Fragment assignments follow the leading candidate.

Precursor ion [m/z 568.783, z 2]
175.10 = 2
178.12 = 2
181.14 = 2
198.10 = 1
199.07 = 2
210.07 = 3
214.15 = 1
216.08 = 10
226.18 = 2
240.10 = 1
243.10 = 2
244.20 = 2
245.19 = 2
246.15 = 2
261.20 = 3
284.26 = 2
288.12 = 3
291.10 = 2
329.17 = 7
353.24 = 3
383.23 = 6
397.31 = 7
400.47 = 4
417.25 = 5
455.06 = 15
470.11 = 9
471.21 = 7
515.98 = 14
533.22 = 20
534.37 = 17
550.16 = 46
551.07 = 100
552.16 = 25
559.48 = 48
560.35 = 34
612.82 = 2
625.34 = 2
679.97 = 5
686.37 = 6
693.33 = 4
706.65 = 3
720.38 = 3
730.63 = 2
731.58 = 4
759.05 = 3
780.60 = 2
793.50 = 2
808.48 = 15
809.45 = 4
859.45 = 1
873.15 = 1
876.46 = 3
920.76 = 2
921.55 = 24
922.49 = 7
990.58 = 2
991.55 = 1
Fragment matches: 199.07 -> b2-NH3, 216.08 -> b2, 261.20 -> y2, 329.17 -> b3, 417.25 -> y3, 559.48 -> p-H2O²⁺, 693.33 -> y5, 720.38 -> b6, 808.48 -> y6, 809.45 -> y6 13C, 876.46 -> b7, 921.55 -> y7, 922.49 -> y7 13C
Shortlist:
#1 SQLDEFK(fo)NK (probable, 90%)
Modifications: formylation on K7; Formula: C49H77N13O18; Theoretical neutral mass: 1135.5510 Da; Share of listed intensity explained: 27%; Cleavages seen: 5 of 8; From protein: SWI/SNF global transcription activator complex subunit SWP82 (SWP82, P43554); Order not shown by the fragments: S1-Q2, E5-F6, N8-K9

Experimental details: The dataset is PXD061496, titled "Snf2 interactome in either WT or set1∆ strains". The specimen is from Saccharomyces cerevisiae. Sample details: material: Snf2-GFP affinity purification; extract: GFP nanobody pull-down, in-gel trypsin digest. Proteolysis was carried out with trypsin. Instrument = Orbitrap Fusion. MS2 resolution: low (0.5 m/z tolerance).